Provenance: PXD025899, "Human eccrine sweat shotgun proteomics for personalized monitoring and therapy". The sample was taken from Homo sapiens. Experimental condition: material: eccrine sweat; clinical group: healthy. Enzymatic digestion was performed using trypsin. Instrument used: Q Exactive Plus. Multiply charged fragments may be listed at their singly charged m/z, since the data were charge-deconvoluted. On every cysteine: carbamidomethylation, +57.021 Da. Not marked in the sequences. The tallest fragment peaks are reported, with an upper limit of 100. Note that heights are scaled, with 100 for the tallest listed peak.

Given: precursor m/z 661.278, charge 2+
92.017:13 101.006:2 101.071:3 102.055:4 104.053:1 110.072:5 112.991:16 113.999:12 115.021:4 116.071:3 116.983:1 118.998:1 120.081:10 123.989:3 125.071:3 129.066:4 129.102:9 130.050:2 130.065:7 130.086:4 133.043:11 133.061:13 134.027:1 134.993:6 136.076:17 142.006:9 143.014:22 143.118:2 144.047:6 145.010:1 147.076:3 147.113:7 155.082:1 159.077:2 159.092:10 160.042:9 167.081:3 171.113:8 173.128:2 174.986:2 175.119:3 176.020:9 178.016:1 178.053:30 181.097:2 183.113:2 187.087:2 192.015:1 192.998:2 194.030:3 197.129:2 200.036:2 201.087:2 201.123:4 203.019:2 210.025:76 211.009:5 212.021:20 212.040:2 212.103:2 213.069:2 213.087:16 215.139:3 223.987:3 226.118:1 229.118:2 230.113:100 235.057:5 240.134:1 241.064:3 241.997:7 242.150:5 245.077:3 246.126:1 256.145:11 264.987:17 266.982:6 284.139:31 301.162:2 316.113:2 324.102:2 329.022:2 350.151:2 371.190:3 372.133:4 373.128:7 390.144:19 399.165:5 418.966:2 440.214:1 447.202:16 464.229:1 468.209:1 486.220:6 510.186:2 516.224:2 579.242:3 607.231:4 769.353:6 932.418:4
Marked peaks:
mz,ion
102.055,imm. E
133.043,imm. C(cam)
133.061,y1
136.076,imm. Y
143.118,a2
159.092,imm. W
171.113,b2
212.103,y2-H2O
213.087,y2-NH3
230.113,y2
242.150,b3
316.113,internal AED
371.190,b4
372.133,y3-H2O
390.144,y3
399.165,internal DPW
447.202,internal PWY
468.209,b5-H2O
486.220,b5
607.231,internal PWYC
769.353,b7
932.418,b8
Best match: LGAEDPWYCPN [secure, 99%]
Mods: only the fixed ones
Formula: C59H80N14O19S
Monoisotopic mass: 1320.5445 Da
Intensity explained: 35%
Bond coverage: 8 of 10
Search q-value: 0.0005
Cleavage: one end was not made by the enzyme